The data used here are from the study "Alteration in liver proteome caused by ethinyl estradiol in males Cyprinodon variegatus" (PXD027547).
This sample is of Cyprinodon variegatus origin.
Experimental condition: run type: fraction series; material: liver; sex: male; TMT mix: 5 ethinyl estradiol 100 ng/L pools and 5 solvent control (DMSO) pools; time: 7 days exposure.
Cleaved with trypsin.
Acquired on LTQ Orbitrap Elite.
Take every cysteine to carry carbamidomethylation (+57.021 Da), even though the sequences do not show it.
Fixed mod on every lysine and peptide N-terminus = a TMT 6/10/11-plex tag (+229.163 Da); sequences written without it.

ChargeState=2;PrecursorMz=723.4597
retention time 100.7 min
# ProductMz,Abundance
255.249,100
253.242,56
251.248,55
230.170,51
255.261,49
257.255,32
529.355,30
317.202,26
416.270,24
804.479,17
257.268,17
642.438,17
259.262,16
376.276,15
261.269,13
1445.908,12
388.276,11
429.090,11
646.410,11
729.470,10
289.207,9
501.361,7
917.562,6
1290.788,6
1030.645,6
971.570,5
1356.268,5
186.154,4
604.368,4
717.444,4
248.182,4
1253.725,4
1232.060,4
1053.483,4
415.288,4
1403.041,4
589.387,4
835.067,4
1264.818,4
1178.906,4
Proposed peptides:
1) SVLISAGNVK	near certain
Mass error: +2.0 ppm; Matched intensity: 40%; Bonds covered: 9 of 9; Organism: Cyprinodon variegatus; Measured neutral mass: 1444.905 Da
Fragment annotation:
ion	m/z
whole tag	230.170
b3	529.355
b1	317.202
b2	416.270
y6	804.479
b4	642.438
y1	376.276
prec	1445.908
a2	388.276
y4	646.410
b5	729.470
a1	289.207
a3	501.361
y7	917.562
y8	1030.645
b8	971.570
y5	717.444
y3	589.387